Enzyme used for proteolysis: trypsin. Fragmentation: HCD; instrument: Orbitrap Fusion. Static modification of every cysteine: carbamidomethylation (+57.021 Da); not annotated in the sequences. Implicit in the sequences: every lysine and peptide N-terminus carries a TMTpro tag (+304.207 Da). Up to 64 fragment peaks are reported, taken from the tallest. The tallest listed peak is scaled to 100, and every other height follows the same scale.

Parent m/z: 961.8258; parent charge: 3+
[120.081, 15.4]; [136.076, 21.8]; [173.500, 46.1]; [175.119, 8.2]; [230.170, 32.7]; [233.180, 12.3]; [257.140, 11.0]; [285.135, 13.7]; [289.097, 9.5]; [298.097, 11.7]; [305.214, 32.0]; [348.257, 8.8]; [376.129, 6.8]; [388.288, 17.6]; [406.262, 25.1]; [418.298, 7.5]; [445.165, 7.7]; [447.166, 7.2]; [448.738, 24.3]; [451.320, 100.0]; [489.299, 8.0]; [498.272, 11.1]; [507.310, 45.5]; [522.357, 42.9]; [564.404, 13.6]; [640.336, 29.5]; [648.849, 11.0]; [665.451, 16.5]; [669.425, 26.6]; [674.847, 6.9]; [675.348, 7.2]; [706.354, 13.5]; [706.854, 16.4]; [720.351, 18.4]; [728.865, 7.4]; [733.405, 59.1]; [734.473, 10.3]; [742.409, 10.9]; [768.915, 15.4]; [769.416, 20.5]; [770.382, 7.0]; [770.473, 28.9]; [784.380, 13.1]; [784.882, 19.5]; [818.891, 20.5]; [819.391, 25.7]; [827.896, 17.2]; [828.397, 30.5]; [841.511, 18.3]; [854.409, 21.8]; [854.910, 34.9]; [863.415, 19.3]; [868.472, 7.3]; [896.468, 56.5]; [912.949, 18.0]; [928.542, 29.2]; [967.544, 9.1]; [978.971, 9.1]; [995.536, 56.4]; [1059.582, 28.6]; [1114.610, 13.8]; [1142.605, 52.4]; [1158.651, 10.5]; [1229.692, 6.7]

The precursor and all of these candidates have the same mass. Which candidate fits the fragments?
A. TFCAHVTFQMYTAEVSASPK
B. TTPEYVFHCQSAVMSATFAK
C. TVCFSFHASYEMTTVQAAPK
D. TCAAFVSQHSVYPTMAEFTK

Answer: B (TTPEYVFHCQSAVMSATFAK). Matched b and y fragment ions: 2 for A, 21 for B, 2 for C and 3 for D.

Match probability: 99%
Peaks accounted for: y1+ = 451.320 | b4+ = 733.405 | b5+ = 896.468 | b6+ = 995.536 | b7+ = 1142.605 | b2+ = 507.310 | y2+ = 522.357 | b12-H2O++ iso1 = 854.910 | tag ion = 305.214 | b11++ iso1 = 828.397 | b8++ = 640.336 | y6+ = 928.542 | y4+ = 770.473 | y7+ = 1059.582 | y3+ = 669.425 | b11-H2O++ iso1 = 819.391 | b1+ = 406.262 | b12-H2O++ = 854.409 | immonium Y = 136.076 | b11-H2O++ = 818.891 | b10++ iso1 = 784.882 | b12++ = 863.415 | b9++ = 720.351 | y5+ = 841.511 | b13++ = 912.949 | b11++ = 827.896 | immonium F = 120.081 | a7+ = 1114.610 | internal FH = 285.135 | b10++ = 784.380 | internal HC = 298.097 | internal FH-CO = 257.140 | y8+ = 1158.651 | internal CQ = 289.097 | a6+ = 967.544 | b2-H2O+ = 489.299 | internal FHC = 445.165 | a5+ = 868.472 | internal CQSA = 447.166 | internal CQS = 376.129 | y9+ = 1229.692